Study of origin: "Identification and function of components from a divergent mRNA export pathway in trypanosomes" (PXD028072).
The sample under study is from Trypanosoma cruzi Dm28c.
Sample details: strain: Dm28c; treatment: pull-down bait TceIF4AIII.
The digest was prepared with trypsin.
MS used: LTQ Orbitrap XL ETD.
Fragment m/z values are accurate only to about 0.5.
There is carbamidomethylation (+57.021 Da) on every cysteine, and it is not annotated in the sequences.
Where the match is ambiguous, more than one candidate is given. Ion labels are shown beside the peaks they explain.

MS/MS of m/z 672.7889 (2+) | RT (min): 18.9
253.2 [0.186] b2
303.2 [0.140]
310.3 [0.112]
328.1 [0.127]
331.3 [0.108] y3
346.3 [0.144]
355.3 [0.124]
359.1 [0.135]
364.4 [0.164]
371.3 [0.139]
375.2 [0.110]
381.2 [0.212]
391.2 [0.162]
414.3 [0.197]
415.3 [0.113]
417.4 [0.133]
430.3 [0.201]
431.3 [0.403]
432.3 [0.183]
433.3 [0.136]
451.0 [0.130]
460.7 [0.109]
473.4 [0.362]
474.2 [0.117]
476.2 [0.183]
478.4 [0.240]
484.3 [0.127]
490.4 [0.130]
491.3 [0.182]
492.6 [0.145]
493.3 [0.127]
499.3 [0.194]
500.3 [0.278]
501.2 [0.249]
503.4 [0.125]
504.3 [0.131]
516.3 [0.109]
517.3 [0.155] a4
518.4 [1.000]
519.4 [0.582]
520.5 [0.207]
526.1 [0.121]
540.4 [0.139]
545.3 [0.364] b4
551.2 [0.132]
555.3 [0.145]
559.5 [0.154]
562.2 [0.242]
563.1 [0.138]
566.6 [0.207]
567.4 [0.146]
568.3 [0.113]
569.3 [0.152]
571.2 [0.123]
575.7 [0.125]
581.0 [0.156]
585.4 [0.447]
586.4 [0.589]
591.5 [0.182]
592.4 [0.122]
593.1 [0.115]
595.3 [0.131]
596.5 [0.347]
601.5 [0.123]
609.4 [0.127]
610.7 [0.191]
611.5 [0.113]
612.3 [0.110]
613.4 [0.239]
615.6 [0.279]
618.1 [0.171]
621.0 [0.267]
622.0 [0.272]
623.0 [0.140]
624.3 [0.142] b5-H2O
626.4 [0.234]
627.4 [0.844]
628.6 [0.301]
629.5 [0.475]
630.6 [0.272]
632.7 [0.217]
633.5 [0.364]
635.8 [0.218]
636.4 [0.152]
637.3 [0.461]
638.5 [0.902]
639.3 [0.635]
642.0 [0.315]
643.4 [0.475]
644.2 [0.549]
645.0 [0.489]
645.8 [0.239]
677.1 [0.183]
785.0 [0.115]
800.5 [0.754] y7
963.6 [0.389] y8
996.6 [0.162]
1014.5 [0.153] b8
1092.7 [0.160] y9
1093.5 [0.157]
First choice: HDEYPQEDSPK
Conf.: 0.90
Formula: C57H81N15O23
Monoisotopic mass: 1343.5630 Da
Backbone bonds with an ion: 4 of 10
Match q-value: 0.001
Precursor neutral mass: 1343.563 Da